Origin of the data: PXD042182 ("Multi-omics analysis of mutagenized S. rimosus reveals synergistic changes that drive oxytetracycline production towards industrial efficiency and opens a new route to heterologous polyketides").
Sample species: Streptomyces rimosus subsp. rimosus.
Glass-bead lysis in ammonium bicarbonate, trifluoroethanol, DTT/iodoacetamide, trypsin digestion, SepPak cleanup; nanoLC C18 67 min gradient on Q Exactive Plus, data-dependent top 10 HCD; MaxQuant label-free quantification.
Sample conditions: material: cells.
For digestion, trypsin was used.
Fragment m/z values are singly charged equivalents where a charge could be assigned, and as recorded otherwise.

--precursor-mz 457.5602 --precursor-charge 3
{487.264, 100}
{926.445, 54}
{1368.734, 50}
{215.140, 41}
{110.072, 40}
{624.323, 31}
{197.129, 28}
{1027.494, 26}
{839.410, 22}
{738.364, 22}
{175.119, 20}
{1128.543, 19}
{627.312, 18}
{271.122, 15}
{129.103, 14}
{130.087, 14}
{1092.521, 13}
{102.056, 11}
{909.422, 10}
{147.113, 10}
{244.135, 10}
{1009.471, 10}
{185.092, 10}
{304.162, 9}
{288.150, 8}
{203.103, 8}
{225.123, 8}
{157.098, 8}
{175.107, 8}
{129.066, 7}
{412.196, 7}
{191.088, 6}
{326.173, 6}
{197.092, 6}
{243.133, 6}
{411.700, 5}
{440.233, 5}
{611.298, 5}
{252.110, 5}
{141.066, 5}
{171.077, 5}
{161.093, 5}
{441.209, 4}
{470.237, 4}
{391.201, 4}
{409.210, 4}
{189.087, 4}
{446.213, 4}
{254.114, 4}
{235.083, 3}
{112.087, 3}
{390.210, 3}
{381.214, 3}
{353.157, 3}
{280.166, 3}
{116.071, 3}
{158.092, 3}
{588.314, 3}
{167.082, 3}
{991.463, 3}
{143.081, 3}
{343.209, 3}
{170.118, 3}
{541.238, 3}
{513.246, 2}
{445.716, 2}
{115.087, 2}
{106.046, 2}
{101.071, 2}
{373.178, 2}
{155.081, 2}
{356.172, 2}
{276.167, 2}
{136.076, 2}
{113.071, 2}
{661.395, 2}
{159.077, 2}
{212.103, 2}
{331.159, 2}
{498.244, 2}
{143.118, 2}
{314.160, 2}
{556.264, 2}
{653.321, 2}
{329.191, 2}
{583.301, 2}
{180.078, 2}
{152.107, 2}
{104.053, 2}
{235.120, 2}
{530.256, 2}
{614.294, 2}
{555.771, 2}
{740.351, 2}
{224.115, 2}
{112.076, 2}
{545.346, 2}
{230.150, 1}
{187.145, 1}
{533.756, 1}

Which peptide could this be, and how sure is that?
ELTTSTNHPNTR, very strong

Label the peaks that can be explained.
102.056 = a1, 110.072 = imm(H), 112.087 = imm(R-NH3), 158.092 = y1-NH3, 161.093 = internal TS-CO, 171.077 = internal TS-H2O, 175.107 = internal TT-CO, 175.119 = y1, 185.092 = internal TT-H2O, 189.087 = internal TS, 203.103 = internal TT, 212.103 = internal PN, 215.140 = a2, 224.115 = internal NH-CO, 225.123 = b2-H2O, 235.120 = internal HP, 243.133 = b2, 244.135 = y4 2+, 252.110 = internal NH, 276.167 = y2, 326.173 = b3-H2O, 353.157 = internal TNH, 390.210 = y3, 411.700 = y7-NH3 2+, 470.237 = y4-NH3, 487.264 = y4, 555.771 = y10-H2O 2+, 556.264 = y10-NH3 2+, 624.323 = y5, 738.364 = y6, 839.410 = y7, 909.422 = y8-NH3, 926.445 = y8, 1027.494 = y9, 1128.543 = y10

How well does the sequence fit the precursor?
Error in ppm: +0.1 (calculated m/z 457.5601).

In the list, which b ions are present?
b2.

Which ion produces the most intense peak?
m/z 487.264 = y4; the last 4 residues (PNTR), charge 1+.

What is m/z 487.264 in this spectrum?
That peak, m/z 487.264, is y4: the last 4 residues (PNTR), charge 1+.